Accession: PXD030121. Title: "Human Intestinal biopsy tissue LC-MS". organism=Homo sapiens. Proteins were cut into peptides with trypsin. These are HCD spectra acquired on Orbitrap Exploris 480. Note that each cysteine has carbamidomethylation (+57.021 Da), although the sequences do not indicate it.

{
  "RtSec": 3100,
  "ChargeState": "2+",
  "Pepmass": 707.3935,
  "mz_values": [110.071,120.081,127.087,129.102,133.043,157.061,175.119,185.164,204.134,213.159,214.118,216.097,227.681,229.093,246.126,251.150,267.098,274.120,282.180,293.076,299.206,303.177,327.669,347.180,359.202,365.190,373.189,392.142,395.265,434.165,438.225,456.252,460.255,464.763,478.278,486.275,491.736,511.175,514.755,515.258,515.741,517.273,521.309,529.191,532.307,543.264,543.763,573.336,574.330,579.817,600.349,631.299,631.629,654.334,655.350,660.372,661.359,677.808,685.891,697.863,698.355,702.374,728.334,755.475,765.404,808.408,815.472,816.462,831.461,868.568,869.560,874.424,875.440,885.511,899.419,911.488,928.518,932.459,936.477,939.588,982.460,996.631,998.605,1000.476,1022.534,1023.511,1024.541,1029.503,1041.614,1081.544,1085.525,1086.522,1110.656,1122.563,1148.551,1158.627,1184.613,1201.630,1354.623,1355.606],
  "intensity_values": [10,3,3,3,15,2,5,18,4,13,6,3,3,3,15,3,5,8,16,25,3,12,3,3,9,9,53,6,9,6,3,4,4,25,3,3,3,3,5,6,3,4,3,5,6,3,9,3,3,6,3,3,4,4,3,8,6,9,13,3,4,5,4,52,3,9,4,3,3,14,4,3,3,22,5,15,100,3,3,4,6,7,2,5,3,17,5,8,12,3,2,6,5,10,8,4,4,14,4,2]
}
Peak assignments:
175.119 y1 +R
359.202 y3 +PS
460.255 y4 +T
573.336 y5 +I
660.372 y6 +S
831.461 y7 +K[Carbamyl]
928.518 y8 +P
464.763 y8²⁺
1041.614 y9 +I
521.309 y9²⁺
1201.630 y10 +C
213.159 b2 +VI
373.189 b3 +C
486.275 b4 +I
911.488 y8-NH3
456.252 y8-NH3²⁺
1184.613 y10-NH3
185.164 a2
133.043 immonium C(cam)
Likeliest peptide: VICIPK[Carbamyl]SITPSR - 90%
Modifications: carbamylation on K6 | Monoisotopic mass: 1412.7810 Da | Intensity explained: 38% | From protein: Aldo-keto reductase family 1 member A1 (AKR1A1, P14550)